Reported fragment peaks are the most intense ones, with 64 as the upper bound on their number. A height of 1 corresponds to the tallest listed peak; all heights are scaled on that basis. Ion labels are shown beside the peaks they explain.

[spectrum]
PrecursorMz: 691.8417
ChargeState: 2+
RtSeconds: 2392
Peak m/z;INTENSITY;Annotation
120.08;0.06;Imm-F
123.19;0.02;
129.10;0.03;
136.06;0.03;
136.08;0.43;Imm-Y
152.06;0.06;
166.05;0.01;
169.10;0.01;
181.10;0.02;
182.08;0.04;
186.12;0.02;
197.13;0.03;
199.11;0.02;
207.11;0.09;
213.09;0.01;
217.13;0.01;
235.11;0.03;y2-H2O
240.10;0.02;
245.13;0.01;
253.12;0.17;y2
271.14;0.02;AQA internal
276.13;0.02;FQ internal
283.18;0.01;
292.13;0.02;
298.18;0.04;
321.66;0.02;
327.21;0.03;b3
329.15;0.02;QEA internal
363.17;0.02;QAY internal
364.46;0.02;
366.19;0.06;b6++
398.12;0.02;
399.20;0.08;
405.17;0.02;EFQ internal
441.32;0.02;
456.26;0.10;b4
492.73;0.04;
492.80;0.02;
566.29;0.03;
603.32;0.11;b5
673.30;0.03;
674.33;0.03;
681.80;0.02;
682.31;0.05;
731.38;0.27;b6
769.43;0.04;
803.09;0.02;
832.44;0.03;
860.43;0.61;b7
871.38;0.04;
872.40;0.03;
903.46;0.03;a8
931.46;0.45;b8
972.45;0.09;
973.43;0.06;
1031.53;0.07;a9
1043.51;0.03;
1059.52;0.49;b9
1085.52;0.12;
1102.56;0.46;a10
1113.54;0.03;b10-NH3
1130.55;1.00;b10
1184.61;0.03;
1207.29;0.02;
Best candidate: RAVEFQEAQAYA [confident]
Mods: none
Monoisotopic mass: 1381.6626 Da
Intensity explained: 76%
Cleavages seen: 8 of 11
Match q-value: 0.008
Protein match: Ras-related protein Rab-5C (RAB5C, P51148)
Residues: 142-153
Neutral mass: 1381.669 Da
Residues whose order the peaks leave open: R1-V3, Y11-A12

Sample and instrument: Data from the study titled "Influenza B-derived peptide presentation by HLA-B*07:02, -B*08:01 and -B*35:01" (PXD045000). Origin (species): Homo sapiens. Sample details: strain: C1R.B*35:01; material: B-lymphoblastoid cells; genotype: transfected with HLA-B*35:01; treatment: uninfected; extract: HLA class I peptides immunopurified with W6/32 antibody; fraction: pool 5. No protease step here; the peptides were measured undigested. For these measurements the instrument was Q Exactive.